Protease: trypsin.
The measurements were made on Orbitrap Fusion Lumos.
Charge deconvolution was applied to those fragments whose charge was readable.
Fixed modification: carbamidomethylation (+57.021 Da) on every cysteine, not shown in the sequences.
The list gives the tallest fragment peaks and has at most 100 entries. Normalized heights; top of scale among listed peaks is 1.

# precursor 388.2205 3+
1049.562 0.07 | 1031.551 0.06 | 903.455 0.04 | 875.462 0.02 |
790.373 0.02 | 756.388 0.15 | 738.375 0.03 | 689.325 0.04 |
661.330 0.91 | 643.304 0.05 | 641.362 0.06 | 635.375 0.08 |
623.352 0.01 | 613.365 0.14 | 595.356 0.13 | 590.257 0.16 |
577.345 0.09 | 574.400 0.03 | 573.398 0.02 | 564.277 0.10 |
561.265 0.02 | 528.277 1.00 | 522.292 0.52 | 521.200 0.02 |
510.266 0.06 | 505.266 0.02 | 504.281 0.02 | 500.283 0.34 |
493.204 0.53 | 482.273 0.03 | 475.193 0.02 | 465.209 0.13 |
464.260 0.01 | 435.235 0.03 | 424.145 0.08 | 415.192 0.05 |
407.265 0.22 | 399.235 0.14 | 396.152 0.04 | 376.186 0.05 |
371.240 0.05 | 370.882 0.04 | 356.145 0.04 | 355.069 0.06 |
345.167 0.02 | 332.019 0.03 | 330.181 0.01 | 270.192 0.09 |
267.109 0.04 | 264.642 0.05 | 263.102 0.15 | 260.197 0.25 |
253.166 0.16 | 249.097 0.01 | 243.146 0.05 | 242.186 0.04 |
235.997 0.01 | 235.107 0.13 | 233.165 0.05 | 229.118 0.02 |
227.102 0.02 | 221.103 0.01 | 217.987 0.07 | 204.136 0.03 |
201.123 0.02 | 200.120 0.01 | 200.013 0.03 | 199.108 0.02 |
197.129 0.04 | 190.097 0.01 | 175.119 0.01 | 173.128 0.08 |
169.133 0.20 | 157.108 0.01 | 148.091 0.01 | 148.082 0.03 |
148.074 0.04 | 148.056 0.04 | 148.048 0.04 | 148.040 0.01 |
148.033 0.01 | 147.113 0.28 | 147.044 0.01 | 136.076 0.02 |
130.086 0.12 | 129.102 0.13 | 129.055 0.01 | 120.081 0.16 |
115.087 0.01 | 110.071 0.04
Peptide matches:
1) LREELDFLK	very high
Modifications: none | Formula: C53H87N13O16 | Calculated monoisotopic mass: 1161.6394 Da | Mass error: +0.3 ppm | Cleavages seen: 8 of 8 | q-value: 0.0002 | Precursor neutral mass: 1161.640 Da
What each peak is: immonium F = 120.081 | y(1)-H2O+ = 129.102 | y(1)-NH3+ = 130.086 | y(1)+ = 147.113 | b(3)++ = 200.120 | internal LD-CO = 201.123 | y(3)++ = 204.136 | internal LD = 229.118 | internal DF-CO = 235.107 | y(2)-H2O+ = 242.186 | b(2)-NH3+ = 253.166 | y(2)+ = 260.197 | internal DF = 263.102 | b(4)++ = 264.642 | b(2)+ = 270.192 | a(3)+ = 371.240 | internal LDF = 376.186 | b(3)+ = 399.235 | y(3)+ = 407.265 | internal REE = 415.192 | a(4)+ = 500.283 | y(4)-H2O+ = 504.281 | y(4)-NH3+ = 505.266 | b(4)-H2O+ = 510.266 | y(4)+ = 522.292 | b(4)+ = 528.277 | a(5)+ = 613.365 | b(5)-H2O+ = 623.352 | y(5)+ = 635.375 | b(5)+ = 641.362 | b(6)-H2O+ = 738.375 | b(6)+ = 756.388 | a(7)+ = 875.462 | b(7)+ = 903.455 | y(8)-H2O+ = 1031.551 | y(8)+ = 1049.562